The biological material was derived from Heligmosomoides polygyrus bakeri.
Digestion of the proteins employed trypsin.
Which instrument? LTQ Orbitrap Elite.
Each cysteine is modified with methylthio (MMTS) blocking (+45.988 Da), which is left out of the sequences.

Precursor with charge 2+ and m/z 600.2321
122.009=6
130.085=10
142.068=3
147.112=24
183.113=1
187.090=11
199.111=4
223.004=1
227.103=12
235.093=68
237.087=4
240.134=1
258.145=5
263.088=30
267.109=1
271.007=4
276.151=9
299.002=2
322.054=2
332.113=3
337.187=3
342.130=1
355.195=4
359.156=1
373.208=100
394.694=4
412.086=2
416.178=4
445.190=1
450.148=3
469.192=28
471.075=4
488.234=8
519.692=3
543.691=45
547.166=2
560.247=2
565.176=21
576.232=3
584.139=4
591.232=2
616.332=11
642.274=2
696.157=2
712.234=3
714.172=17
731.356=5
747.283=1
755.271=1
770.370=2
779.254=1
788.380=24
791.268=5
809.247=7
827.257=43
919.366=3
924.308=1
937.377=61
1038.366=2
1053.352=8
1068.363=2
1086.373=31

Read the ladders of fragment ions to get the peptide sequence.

The precursor is at m/z 600.2321, its charge is 2+, and its neutral mass is 1198.450 Da.

The y ladder begins at 19.018 (water plus a proton) and is read from the C-terminus:
y1 147.112: +128.094 = K
y3 373.208: +226.096 = a gap, perhaps E + P
y4 488.234: +115.026 = D
y5 616.332: +128.098 = K
y6 731.356: +115.024 = D
y7 788.380: +57.024 = G
y8 937.377: +148.997 = C(+45.99)
y9 1086.373: +148.996 = C(+45.99)
Step from the final y ion to the whole peptide (MH+): 113.08 = L/I

The b series is read from the N-terminus and starts from a proton (1.007):
b2 263.088: +262.081 = a gap, perhaps C(+45.99) + L/I, or D + F, or D + M(+15.99), or M + M
b3 412.086: +148.998 = C(+45.99)
b5 584.139: +172.053 = a gap, perhaps D + G
b6 712.234: +128.095 = K
b7 827.257: +115.023 = D
b8 924.308: +97.051 = P
b9 1053.352: +129.044 = E
Remaining mass between the last b ion and MH+ - H2O: 128.09 = K

Matched to LCCGDKDPEK, 1198.449 Da calc. These steps cannot tell L from I.

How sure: 0.99
Annotated peaks: 130.085: y1-17, 147.112: y1, 227.103: internal PE, 235.093: a2, 258.145: y2-18, 263.088: b2, 271.007: internal CC-28, 299.002: internal CC, 322.054: internal CGD, 342.130: internal DPE, 355.195: y3-18, 359.156: internal DKD, 373.208: y3, 394.694: y7^2, 412.086: b3, 416.178: internal GDKD, 450.148: internal CGDK, 469.192: y8^2, 488.234: y4, 543.691: y9^2, 584.139: b5, 591.232: prec-18^2, 616.332: y5, 712.234: b6, 731.356: y6, 770.370: y7-18, 788.380: y7, 809.247: b7-18, 827.257: b7, 919.366: y8-18, 924.308: b8, 937.377: y8, 1053.352: b9, 1068.363: y9-18, 1086.373: y9